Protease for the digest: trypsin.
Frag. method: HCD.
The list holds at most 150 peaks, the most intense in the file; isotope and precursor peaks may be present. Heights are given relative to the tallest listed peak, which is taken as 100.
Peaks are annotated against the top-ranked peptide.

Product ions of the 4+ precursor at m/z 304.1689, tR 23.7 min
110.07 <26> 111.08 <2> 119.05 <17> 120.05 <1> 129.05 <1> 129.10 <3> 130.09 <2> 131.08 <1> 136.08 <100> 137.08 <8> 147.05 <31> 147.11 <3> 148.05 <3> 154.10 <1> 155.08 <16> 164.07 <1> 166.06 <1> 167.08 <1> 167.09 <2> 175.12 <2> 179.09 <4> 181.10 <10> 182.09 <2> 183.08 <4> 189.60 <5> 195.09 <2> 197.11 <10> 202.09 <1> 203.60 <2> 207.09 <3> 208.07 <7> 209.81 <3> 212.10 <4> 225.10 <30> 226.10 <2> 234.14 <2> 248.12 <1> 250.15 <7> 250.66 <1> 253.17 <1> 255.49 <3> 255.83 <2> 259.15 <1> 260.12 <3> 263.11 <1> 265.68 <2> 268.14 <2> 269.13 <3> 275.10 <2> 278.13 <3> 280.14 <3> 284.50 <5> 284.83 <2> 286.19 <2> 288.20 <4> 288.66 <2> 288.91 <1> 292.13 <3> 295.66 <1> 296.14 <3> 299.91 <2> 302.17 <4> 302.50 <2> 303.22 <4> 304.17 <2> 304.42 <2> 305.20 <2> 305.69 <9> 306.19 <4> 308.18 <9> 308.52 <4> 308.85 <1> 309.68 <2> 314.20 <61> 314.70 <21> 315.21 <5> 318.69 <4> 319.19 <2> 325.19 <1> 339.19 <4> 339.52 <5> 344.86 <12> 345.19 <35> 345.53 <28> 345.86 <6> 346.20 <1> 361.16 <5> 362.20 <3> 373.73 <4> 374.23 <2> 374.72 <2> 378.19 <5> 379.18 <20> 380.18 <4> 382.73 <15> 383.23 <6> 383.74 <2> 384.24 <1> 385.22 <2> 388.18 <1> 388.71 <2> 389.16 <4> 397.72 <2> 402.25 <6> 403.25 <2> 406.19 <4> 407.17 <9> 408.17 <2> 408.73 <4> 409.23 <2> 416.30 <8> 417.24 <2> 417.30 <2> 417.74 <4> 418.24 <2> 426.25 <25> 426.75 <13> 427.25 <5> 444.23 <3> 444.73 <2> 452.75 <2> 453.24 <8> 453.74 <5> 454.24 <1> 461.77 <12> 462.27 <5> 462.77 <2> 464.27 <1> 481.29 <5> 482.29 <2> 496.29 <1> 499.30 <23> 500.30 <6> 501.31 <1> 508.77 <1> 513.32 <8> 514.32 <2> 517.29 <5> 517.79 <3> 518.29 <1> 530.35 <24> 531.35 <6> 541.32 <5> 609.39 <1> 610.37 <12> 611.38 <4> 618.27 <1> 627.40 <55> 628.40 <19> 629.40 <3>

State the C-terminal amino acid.
Lysine, symbol K.

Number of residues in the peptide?
Its length is 10 residues.

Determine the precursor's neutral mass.
The m/z less the proton mass (1.00728), all multiplied by 4, is 1212.646 Da.

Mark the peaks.
110.07  imm H
111.08  imm H isotope
129.10  y1-H2O
130.09  y1-NH3
136.08  imm Y
137.08  imm Y isotope
147.11  y1
197.11  internal SH-CO
207.09  internal SH-H2O
209.81  y5+++
212.10  internal PN
225.10  internal SH
226.10  internal SH isotope
255.49  y6+++
255.83  y6+++ isotope
265.68  y4++
275.10  b2-NH3
278.13  internal ASH-H2O
284.50  y7+++
284.83  y7+++ isotope
286.19  y2-NH3
292.13  b2
296.14  internal ASH
299.91  prec-NH3++++
304.17  prec++++
304.42  prec++++ isotope
308.18  y8+++
308.52  y8+++ isotope
308.85  y8+++ 2nd isotope
314.20  y5++
314.70  y5++ isotope
315.21  y5++ 2nd isotope
325.19  internal PNL
382.73  y6++
383.23  y6++ isotope
383.74  y6++ 2nd isotope
384.24  internal NLR
416.30  y3
417.24  y7-H2O++
417.30  y3 isotope
417.74  y7-NH3++
418.24  y7-NH3++ isotope
426.25  y7++
426.75  y7++ isotope
427.25  y7++ 2nd isotope
461.77  y8++
462.27  y8++ isotope
462.77  y8++ 2nd isotope
481.29  internal PNLR
513.32  y4-NH3
514.32  y4-NH3 isotope
517.29  y9-NH3++
517.79  y9-NH3++ isotope
518.29  y9-NH3++ 2nd isotope
530.35  y4
531.35  y4 isotope
610.37  y5-NH3
611.38  y5-NH3 isotope
627.40  y5
628.40  y5 isotope
629.40  y5 2nd isotope

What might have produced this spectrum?
  YQASHPNLRK: 0.99

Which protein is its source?
Synaptosomal-associated protein 29 (SNAP29, O95721), residues 160 to 169.

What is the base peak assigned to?
At m/z 136.08: imm Y, corresponding to the immonium ion of tyrosine.

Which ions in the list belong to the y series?
y1, y3, y4, y5, y6, y7 and y8.

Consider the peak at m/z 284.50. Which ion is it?
What appears at m/z 284.50 is y7+++, namely the last 7 residues (SHPNLRK), charge 3+.